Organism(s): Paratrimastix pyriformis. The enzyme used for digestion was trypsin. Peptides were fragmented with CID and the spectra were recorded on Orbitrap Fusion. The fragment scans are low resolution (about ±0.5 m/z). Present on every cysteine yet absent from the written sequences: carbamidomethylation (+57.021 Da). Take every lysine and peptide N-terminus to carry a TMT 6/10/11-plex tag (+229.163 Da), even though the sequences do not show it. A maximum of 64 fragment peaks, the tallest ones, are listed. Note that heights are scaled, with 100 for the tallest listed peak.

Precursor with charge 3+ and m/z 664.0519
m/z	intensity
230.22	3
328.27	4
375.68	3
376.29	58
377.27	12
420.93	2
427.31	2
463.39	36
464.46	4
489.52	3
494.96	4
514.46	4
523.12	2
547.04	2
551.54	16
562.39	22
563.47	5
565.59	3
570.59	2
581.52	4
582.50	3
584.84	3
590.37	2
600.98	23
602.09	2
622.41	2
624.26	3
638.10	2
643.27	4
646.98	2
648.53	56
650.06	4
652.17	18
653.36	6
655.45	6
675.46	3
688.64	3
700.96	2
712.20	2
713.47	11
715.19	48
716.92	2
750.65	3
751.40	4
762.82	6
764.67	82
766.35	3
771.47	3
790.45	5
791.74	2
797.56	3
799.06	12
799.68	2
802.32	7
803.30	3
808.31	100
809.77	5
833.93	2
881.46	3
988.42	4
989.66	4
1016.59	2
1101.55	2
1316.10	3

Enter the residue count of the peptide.
14 residues.

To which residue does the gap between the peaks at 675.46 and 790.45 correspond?
That is a gap of 114.99, so it matches aspartate (D) (residue mass 115.03).

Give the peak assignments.
376.29,y1 +K
463.39,y2 +S
562.39,y3 +V
675.46,y4 +I
790.45,y5 +D
802.32,b6
988.42,b7 +W
1101.55,b8 +I
551.54,b8++
600.98,b9++ +V
715.19,b11++ +DI
764.67,b12++ +V
808.31,b13++ +S
799.06,b13-H2O++
377.27,y1 isotope
464.46,y2 isotope
563.47,y3 isotope
803.30,b6 isotope

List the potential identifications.
SGSNQVWIVDIVSK
Assignment confidence: 99%

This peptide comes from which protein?
Dipeptidyl-peptidase 4 (PAPYR_119, A0ABQ8UZB7), residues 102 to 115.

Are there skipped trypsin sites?
No missed cleavages.

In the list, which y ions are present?
y1, y2, y3, y4 and y5.